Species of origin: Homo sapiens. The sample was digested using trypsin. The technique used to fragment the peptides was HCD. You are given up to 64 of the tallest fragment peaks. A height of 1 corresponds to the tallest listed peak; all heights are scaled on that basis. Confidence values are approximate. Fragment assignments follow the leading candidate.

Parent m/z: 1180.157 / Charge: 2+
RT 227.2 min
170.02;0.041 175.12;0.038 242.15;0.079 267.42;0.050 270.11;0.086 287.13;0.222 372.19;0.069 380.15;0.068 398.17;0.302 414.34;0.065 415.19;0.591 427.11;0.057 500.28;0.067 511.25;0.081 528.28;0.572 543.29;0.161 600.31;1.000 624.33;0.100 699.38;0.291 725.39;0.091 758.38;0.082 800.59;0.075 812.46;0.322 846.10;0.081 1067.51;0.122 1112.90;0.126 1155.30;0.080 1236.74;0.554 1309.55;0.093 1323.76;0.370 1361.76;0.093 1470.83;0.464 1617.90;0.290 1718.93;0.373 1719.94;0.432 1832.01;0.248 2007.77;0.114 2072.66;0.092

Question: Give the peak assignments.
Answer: 543.29 y6, 600.31 y7, 699.38 y8, 812.46 y9, 1236.74 y13, 1323.76 y14, 1470.83 y15, 1617.90 y16, 1718.93 y17, 1832.01 y18, 287.13 b2, 415.19 b3, 528.28 b4, 270.11 b2-NH3, 398.17 b3-NH3, 511.25 b4-NH3, 624.33 b5-NH3, 500.28 a4, 242.15 QI internal, 1719.94 y17 iso1

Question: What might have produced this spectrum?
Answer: [+43.0058]-DKQIITFFSPLTILVGPNGAGK
Chance of being right: 98%
Other contenders: none close

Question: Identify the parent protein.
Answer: DNA repair protein RAD50 (RAD50, Q92878), residues 21 to 42.

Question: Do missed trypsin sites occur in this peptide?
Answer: The count is 1, after K2.

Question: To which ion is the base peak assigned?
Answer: m/z 600.31 is labelled y7, which refers to the last 7 residues (GPNGAGK), charge 1+.

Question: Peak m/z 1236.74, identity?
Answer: The m/z 1236.74 peak is y13, meaning the last 13 residues (PLTILVGPNGAGK), charge 1+.